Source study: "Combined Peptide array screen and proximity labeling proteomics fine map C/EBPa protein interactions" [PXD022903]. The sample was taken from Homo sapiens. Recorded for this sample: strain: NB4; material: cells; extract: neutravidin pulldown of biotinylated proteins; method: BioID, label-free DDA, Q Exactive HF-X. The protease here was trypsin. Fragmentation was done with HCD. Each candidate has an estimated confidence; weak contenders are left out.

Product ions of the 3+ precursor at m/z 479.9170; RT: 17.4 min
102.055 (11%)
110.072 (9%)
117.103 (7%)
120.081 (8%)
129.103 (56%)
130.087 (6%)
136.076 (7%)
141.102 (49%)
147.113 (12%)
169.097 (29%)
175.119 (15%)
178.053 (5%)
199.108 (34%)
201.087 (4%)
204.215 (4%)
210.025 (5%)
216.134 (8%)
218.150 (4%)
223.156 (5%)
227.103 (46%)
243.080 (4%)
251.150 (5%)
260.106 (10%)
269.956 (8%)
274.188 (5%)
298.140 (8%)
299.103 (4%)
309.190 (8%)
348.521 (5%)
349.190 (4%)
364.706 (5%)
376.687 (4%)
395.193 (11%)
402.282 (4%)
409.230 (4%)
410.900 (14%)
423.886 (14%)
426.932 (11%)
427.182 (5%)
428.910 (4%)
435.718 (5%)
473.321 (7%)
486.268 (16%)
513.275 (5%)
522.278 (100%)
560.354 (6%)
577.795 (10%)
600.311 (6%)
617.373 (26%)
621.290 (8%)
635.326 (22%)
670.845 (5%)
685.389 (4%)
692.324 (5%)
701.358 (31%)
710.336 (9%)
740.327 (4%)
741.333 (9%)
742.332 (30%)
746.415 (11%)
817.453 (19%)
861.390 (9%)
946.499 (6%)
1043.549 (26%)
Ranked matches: {"PAPEPEAEGSAVKR": 0.99}
Molecular formula: C61H100N18O22; Calculated mass: 1436.7260 Da; Share of listed intensity explained: 60%; Source protein: Myocyte-specific enhancer factor 2D (MEF2D, Q14814); Position in protein: 499-512; Neutral mass: 1436.729 Da; Residues the ladder does not order: P3-E4, V12-K13
Peak identities:
imm(E) 102.055
a2 141.102
b2 169.097
y1 175.119
internal PE-CO 199.108
internal EA 201.087
internal PE 227.103
internal APE 298.140
y6++ 309.190
y7-H2O++ 364.706
b4 395.193
y3 402.282
y8++ 409.230
y12+++ 423.886
internal EPEA 427.182
y4 473.321
y10-H2O++ 513.275
y10++ 522.278
y5 560.354
y11-H2O++ 577.795
y6 617.373
b6 621.290
y12++ 635.326
y13++ 670.845
b7 692.324
y7 746.415
y8 817.453
y9 946.499
y10 1043.549